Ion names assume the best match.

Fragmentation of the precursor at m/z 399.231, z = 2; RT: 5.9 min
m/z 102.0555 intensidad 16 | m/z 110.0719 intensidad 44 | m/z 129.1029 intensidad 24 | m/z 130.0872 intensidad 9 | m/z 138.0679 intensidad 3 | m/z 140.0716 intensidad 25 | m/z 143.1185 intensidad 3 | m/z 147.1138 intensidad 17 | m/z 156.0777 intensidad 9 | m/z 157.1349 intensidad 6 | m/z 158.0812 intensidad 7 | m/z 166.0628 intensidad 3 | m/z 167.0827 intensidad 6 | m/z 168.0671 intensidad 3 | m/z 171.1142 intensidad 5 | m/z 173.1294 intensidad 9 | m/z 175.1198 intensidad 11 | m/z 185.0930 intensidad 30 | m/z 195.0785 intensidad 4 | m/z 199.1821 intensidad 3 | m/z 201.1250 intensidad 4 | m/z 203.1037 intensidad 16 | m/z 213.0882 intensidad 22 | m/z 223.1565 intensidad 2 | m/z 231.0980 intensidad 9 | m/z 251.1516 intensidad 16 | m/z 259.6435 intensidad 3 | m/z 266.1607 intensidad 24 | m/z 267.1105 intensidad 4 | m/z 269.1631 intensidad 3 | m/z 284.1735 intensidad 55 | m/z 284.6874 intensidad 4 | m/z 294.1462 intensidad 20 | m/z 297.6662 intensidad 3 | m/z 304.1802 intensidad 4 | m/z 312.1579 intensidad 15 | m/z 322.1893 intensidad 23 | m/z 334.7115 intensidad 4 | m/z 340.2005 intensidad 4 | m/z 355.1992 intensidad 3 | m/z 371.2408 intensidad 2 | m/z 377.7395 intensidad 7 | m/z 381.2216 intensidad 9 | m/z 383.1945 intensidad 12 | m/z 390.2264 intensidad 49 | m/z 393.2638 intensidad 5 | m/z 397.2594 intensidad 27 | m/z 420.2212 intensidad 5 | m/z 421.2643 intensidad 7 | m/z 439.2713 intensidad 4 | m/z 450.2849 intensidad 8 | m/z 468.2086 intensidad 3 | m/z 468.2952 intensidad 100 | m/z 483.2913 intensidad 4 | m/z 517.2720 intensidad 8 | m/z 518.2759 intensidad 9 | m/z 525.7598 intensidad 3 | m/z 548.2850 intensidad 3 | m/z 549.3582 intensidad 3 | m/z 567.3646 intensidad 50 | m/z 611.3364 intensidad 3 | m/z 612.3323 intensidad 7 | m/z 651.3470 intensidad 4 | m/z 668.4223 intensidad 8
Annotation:
- 102.0555: a1
- 110.0719: imm H
- 129.1029: y1-H2O
- 130.0872: y1-NH3
- 143.1185: VA-CO internal
- 147.1138: y1
- 171.1142: VA internal
- 173.1294: TV-CO internal
- 201.1250: TV internal
- 203.1037: a2
- 213.0882: b2-H2O
- 223.1565: LH-CO internal
- 231.0980: b2
- 251.1516: LH internal
- 266.1607: y2-H2O
- 284.1735: y2
- 312.1579: b3-H2O
- 322.1893: ALH internal
- 334.7115: y6²⁺
- 383.1945: b4-H2O
- 390.2264: p-H2O²⁺
- 397.2594: y3
- 450.2849: y4-H2O
- 468.2952: y4
- 567.3646: y5
- 651.3470: b6
- 668.4223: y6
Candidates:
* ETVALHK | 99%
Modified residues: none | Calculated mass: 796.4443 Da | Share of listed intensity explained: 71% | Backbone bonds with an ion: 6 of 6 | Species: Acididesulfobacillus acetoxydans | Order not shown by the fragments: none

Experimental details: The sample material stems from Acididesulfobacillus acetoxydans. Sample details: strain: DSM 29876; material: cells; medium: anoxic basal medium with glycerol and yeast extract; time: mid-exponential phase; treatment: nitrate as electron acceptor (20 mM nitrate). Proteolytic enzyme: trypsin. Instrument: Orbitrap Exploris 480 (fragmentation by HCD).